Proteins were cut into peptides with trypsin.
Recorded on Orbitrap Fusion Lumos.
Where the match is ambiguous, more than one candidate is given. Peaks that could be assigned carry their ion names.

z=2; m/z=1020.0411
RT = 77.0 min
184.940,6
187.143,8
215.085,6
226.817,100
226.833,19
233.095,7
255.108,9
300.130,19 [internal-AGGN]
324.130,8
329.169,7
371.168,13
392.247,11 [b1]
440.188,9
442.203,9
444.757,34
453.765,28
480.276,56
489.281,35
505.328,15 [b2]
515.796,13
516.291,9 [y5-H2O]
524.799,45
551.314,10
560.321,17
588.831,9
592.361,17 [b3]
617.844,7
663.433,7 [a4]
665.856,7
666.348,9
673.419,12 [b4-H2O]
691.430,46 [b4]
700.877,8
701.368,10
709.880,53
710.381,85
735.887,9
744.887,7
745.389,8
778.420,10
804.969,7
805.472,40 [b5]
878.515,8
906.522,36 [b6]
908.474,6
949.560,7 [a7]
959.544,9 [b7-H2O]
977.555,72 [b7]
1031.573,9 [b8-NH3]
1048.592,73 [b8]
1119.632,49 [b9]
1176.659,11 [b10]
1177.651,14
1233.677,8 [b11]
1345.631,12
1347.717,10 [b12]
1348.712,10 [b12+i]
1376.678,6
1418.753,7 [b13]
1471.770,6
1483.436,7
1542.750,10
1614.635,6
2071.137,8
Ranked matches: {"(tmtpro)-SLSVNTAAAGGNASLMTIG": 0.99}
Mods: a TMTpro tag on the N-terminus
Molecular formula: C79[13C]7H148N22[15N]2O30S
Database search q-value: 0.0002
Precursor neutral mass: 2038.068 Da